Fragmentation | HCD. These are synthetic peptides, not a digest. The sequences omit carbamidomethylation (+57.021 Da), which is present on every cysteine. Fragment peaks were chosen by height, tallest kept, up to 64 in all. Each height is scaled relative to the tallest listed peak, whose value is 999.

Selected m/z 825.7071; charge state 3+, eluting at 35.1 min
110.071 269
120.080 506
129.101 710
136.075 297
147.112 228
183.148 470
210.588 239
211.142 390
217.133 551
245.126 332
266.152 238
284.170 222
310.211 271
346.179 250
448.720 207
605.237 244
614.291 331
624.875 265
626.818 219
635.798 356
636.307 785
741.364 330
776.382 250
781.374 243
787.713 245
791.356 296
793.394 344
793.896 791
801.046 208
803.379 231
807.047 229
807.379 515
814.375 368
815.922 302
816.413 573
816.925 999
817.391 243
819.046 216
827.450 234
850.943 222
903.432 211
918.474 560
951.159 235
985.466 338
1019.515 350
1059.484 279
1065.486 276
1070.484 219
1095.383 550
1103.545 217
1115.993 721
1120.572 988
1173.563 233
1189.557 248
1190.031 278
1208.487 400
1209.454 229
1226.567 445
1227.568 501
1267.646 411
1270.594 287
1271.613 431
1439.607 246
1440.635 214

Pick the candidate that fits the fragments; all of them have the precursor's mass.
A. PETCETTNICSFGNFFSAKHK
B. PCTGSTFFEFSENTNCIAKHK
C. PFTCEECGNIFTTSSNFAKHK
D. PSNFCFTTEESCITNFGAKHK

C, peptide PFTCEECGNIFTTSSNFAKHK. b and y ions matched: 2 for A, 2 for B, 13 for C and 2 for D.

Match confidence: very high, 99%
Fragment ions: [(110.071, "imm. H"), (120.080, "imm. F"), (129.101, "y1-H2O"), (147.112, "y1"), (217.133, "a2"), (245.126, "b2"), (284.170, "y2"), (346.179, "b3"), (918.474, "y8"), (985.466, "y17++"), (1019.515, "y9"), (1065.486, "y18++"), (1095.383, "b9"), (1103.545, "y10-NH3"), (1115.993, "y19++"), (1120.572, "y10"), (1208.487, "b10"), (1267.646, "y11")]